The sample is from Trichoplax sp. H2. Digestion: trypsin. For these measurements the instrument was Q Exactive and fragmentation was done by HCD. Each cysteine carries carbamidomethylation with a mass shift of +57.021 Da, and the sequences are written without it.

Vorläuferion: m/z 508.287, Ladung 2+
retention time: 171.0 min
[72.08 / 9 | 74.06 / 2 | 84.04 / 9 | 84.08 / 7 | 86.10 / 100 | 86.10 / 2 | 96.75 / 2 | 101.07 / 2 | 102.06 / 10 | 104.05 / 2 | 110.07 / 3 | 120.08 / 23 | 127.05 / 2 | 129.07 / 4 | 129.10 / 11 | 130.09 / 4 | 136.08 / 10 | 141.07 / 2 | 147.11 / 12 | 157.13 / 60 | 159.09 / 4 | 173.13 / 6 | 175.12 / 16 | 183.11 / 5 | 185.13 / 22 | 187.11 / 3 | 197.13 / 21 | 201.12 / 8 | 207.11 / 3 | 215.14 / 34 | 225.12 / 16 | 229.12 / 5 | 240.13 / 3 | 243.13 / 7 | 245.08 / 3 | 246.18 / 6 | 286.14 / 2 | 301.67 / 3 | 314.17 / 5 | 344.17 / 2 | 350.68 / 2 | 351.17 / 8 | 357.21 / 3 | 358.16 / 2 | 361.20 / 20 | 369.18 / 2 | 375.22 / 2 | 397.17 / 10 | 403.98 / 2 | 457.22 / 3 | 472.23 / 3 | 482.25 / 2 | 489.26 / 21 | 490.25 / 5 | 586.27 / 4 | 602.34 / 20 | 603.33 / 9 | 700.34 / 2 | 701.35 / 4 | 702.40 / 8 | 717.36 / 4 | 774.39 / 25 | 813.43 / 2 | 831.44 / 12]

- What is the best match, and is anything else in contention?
  ALEVLDEVK, 0.99

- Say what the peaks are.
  {"72.08": "immonium V", "84.04": "immonium E-H2O", "84.08": "immonium K-NH3", "86.10": "immonium L/I", "102.06": "immonium E", "129.10": "y1-H2O", "130.09": "y1-NH3", "147.11": "y1", "157.13": "a2", "185.13": "b2", "201.12": "int(EV-CO)", "229.12": "int(EV)", "245.08": "int(DE)", "246.18": "y2", "314.17": "b3", "357.21": "y3-H2O", "358.16": "int(LDE)", "375.22": "y3", "490.25": "y4", "603.33": "y5", "702.40": "y6", "813.43": "y7-H2O", "831.44": "y7"}
Probable second peptide in the scan: ELGDIQWR/2 at m/z 508.76, with y1 175.12, b2 243.13, y2 361.20, y3 489.26, y4 602.34, y5 717.36, y6 774.39